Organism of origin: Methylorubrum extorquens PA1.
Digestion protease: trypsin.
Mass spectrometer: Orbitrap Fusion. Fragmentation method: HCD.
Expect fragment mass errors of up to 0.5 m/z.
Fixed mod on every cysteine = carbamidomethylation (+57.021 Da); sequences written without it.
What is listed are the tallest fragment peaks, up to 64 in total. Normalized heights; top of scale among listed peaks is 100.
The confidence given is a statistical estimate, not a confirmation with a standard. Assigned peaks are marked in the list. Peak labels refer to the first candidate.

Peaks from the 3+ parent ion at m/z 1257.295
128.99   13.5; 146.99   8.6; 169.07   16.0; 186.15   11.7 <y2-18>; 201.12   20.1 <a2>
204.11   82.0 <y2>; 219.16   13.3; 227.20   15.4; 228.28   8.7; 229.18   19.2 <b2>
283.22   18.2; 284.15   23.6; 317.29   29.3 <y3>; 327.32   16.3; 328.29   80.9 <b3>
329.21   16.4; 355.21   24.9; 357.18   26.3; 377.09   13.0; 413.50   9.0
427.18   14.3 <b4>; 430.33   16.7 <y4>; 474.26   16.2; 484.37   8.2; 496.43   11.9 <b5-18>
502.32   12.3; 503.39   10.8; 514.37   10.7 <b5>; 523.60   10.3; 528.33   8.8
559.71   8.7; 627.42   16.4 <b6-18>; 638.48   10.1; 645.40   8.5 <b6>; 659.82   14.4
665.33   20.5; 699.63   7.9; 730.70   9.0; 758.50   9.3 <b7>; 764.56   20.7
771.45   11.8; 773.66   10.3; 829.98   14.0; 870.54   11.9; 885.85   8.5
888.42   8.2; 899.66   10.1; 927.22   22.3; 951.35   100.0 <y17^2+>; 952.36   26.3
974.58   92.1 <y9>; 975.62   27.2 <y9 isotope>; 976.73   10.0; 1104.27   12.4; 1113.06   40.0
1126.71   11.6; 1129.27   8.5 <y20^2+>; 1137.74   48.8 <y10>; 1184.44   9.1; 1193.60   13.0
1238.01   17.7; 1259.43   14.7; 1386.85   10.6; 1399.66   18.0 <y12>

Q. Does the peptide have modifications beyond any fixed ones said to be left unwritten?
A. No modification to report.

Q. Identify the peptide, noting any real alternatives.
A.
- DLVVSMLNQTNGLKCPVPEGAFYVYPSCAELIGK (prob. 0.99)

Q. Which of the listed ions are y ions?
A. y2, y3, y4, y9, y10, y12, y17 and y20.

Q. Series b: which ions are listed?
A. b2, b3, b4, b5, b6 and b7.

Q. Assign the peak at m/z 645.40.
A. The annotation at m/z 645.40 is b6, which stands for the first 6 residues (DLVVSM), charge 1+.

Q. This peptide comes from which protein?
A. Aminotransferase (BK022_13195, A0A1S1P8P9), residues 303 to 336 (not unique: other genes encoding it, 1).